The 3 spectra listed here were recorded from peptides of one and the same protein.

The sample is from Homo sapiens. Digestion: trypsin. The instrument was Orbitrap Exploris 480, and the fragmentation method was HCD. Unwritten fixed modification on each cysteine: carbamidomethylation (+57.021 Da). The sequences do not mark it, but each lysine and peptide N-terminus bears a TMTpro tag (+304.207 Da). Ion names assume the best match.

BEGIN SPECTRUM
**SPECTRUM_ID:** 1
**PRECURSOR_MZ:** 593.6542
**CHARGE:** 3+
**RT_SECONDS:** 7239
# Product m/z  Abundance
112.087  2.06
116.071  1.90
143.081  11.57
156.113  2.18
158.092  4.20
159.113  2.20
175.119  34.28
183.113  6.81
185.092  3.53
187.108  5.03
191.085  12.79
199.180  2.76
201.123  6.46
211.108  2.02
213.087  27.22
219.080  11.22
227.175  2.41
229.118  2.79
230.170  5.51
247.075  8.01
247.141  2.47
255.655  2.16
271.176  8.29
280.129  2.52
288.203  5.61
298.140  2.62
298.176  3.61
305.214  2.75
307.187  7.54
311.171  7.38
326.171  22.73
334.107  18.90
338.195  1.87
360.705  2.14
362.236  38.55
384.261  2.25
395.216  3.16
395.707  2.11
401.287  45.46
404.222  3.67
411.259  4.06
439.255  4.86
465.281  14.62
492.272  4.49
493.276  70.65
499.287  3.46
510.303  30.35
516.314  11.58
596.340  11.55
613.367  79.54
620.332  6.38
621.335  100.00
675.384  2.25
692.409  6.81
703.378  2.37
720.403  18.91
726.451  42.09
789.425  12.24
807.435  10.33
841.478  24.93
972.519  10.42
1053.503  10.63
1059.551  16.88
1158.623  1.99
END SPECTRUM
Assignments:
R-NH3 immonium 112.087
y1-NH3 158.092
int. VS-CO 159.113
y1 175.119
int. PD-CO 185.092
int. VS 187.108
int. SM-CO 191.085
int. IL-CO 199.180
int. DI-CO 201.123
int. PD 213.087
int. SM 219.080
int. IL 227.175
int. DI 229.118
int. MD 247.075
y2-NH3 271.176
y2 288.203
tag ion 305.214
y5^2 307.187
int. DIP 326.171
int. SMD 334.107
b1 362.236
y3-NH3 384.261
y3 401.287
int. IPDI 439.255
a2 465.281
b2 493.276
y4-NH3 499.287
y4 516.314
y5-NH3 596.340
y5 613.367
b3 621.335
a4 692.409
b4-NH3 703.378
b4 720.403
y6 726.451
b5-H2O 789.425
b5 807.435
y7 841.478
y8 972.519
b7 1053.503
y9 1059.551
y10 1158.623
Candidate peptides:
#1 GMQVSMDIPDILR | 0.99

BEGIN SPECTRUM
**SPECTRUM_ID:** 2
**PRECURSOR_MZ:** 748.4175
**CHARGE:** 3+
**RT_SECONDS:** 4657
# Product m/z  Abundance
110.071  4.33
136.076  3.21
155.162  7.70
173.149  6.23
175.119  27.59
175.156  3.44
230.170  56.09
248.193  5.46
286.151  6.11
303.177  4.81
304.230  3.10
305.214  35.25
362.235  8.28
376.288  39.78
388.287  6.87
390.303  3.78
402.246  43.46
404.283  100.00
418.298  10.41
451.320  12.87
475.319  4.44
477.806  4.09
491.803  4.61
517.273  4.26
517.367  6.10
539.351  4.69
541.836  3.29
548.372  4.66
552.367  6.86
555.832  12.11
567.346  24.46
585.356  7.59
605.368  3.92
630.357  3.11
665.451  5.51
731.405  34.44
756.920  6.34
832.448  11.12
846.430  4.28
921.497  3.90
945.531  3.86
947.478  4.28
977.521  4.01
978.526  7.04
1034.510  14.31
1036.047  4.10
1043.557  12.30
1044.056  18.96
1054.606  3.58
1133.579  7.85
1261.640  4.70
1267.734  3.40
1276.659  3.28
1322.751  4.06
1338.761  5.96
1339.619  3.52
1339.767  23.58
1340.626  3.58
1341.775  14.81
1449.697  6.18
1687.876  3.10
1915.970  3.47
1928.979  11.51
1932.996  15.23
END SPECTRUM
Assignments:
y1 175.119
y2-NH3 286.151
y2 303.177
tag ion 305.214
b1 362.235
y3 402.246
b4^2 491.803
y4 517.273
b5^2 555.832
b6^2 605.368
y5 630.357
y6 731.405
b9^2 756.920
y7 846.430
b12^2 921.497
y8 947.478
y9 1034.510
y10 1133.579
y11 1261.640
y13 1449.697
Candidate peptides:
#1 GKGMQVSTDTLDVQR | 0.99

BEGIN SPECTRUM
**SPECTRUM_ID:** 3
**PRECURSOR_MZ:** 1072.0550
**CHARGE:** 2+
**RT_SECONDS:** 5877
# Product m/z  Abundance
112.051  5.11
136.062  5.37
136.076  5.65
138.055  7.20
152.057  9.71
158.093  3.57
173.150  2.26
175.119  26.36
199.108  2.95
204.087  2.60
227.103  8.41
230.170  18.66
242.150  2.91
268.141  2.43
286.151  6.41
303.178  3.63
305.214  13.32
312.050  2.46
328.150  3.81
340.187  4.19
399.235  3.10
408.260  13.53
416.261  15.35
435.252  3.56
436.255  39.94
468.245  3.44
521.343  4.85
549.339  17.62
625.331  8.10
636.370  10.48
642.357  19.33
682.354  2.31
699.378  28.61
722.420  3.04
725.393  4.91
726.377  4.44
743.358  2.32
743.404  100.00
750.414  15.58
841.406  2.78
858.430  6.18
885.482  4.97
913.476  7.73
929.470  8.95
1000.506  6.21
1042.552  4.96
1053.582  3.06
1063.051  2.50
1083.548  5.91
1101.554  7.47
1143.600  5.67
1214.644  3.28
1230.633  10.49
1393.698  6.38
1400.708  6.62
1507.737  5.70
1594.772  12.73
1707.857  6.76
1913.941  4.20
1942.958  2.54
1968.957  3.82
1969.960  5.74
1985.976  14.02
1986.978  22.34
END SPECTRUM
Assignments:
Y immonium 136.076
y1-NH3 158.093
y1 175.119
int. TP 199.108
int. PE 227.103
int. IQ 242.150
y2-NH3 286.151
y2 303.178
tag ion 305.214
int. TPE 328.150
int. PEI 340.187
y3-NH3 399.235
a1 408.260
y3 416.261
b1 436.255
int. PEIQ 468.245
a2 521.343
b2 549.339
y5-NH3 625.331
b3 636.370
y5 642.357
a4 722.420
y6-H2O 725.393
y6-NH3 726.377
y6 743.404
b4 750.414
y7-NH3 841.406
y7 858.430
a5 885.482
b5 913.476
y8 929.470
b6 1000.506
y9 1042.552
parent-H2O^2 1063.051
b7-H2O 1083.548
b7 1101.554
y10 1143.600
b8 1214.644
y11 1230.633
y12 1393.698
b10 1400.708
y13 1507.737
y14 1594.772
y15 1707.857
Candidate peptides:
#1 MLSNYSTIADTPEIQR | 0.99

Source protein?
Nebulette (NEBL, O76041).

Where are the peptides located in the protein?
GKGMQVSTDTLDVQR (496-510), GMQVSMDIPDILR (535-547), MLSNYSTIADTPEIQR (567-582).

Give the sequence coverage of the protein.
4%, that is 44 of 1014 residues.